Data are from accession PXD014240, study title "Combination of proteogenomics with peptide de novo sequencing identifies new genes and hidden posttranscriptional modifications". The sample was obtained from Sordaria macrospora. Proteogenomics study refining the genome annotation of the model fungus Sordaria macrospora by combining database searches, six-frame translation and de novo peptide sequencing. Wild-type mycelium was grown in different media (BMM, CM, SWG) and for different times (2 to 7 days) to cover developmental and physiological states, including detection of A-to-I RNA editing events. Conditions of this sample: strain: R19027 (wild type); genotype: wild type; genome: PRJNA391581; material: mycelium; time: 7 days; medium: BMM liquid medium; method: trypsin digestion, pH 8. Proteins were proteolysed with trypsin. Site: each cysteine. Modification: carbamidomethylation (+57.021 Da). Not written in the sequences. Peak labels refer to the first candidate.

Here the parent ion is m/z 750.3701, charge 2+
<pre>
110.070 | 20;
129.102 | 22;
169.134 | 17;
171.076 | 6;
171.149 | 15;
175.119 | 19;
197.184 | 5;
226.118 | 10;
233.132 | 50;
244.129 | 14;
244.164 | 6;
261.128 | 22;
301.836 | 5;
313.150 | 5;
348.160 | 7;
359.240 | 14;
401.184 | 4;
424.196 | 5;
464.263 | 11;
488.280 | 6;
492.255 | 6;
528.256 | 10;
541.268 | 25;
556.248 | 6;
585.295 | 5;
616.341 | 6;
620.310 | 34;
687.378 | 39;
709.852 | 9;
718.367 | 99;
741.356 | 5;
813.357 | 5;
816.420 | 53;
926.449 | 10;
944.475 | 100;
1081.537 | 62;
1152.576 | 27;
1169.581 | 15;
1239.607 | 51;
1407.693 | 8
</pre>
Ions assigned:
  175.119 y1 +R
  359.240 y3 +AL
  488.280 y4 +E
  616.341 y5 +Q
  687.378 y6 +A
  816.420 y7 +E
  944.475 y8 +Q
  1081.537 y9 +H
  541.268 y9 2+
  1152.576 y10 +A
  1239.607 y11 +S
  620.310 y11 2+
  261.128 b2 +M[Oxidation]I
  348.160 b3 +S
  813.357 b7
  401.184 b4-H2O
  492.255 b5-CH4SO
  233.132 a2
  718.367 prec-CH4SO 2+
  741.356 prec-H2O 2+
  424.196 internal SAHQ
  110.070 Imm-H
Peptide: M[Oxidation]ISAHQEAQEALR
Assignment confidence: firm
Mods: oxidation on M1
Formula: C61H102N20O22S
Calculated monoisotopic mass: 1498.7198 Da
Error: +3.9 ppm
Share of listed intensity explained: 79%
From protein: Uncharacterized protein (SMACR_03465, A0A8S8ZXP4)
Measured neutral mass: 1498.726 Da
Residues the ladder does not order: M1-I2, A11-L12